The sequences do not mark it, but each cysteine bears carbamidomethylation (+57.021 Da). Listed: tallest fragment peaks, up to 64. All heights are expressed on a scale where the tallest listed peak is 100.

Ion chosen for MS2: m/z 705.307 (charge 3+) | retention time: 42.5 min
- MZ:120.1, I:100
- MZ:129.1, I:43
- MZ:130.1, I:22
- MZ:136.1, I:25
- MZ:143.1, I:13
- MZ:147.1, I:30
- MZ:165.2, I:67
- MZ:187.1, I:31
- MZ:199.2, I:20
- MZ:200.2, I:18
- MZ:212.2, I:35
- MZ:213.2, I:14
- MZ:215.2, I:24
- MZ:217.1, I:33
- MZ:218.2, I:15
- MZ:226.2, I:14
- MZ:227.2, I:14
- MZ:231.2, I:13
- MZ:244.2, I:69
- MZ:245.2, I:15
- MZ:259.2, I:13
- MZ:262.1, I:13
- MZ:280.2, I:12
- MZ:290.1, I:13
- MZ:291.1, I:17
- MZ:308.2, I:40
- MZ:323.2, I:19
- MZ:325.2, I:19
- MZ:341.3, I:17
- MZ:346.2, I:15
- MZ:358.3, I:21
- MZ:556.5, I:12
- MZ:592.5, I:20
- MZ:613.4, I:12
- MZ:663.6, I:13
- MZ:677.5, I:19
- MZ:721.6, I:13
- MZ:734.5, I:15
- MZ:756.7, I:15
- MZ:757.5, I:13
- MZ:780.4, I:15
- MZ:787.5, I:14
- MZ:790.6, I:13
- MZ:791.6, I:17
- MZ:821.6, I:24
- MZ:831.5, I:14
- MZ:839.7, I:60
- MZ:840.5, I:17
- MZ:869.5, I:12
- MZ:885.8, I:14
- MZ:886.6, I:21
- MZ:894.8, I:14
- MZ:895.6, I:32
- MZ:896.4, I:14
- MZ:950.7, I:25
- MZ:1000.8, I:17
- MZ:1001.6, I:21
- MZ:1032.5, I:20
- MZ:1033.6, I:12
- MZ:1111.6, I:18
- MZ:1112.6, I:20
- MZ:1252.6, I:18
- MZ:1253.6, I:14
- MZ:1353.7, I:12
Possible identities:
#1 FCEPNLTGYHDCVYNPK: 99%
Molecular formula: C93H132N24O29S2
Matched intensity: 44%
Backbone bonds with an ion: 10 of 16
Protein match: Uncharacterized protein (A0A913YS67)
Taxon: Exaiptasia diaphana
Observed mass: 2112.899 Da
Order not shown by the fragments: F1-C2, P4-L6, G8-Y9, C12-Y14
Peak assignments:
ion	m/z
Imm-F	120.1
y1-H2O	129.1
Imm-Y	136.1
y1	147.1
y2-H2O	226.2
y2-NH3	227.2
y2	244.2
a2	280.2
b2-H2O	290.1
b2	308.2
y3-NH3	341.3
y3	358.3
y11²⁺	677.5
y6	780.4
y14²⁺	839.7
y7	895.6
y7 M+1	896.4
y8	1032.5
y8 M+1	1033.6
y10	1252.6
y10 M+1	1253.6
y11	1353.7

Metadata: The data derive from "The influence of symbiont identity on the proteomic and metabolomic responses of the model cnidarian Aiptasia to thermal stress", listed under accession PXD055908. Organism: Exaiptasia diaphana. The sample: material: host tissue fraction (symbionts removed). Protein digestion was performed with trypsin. Run on Orbitrap Fusion Lumos, fragmented with HCD. Fragment masses are of low resolution, good to about 0.5 m/z.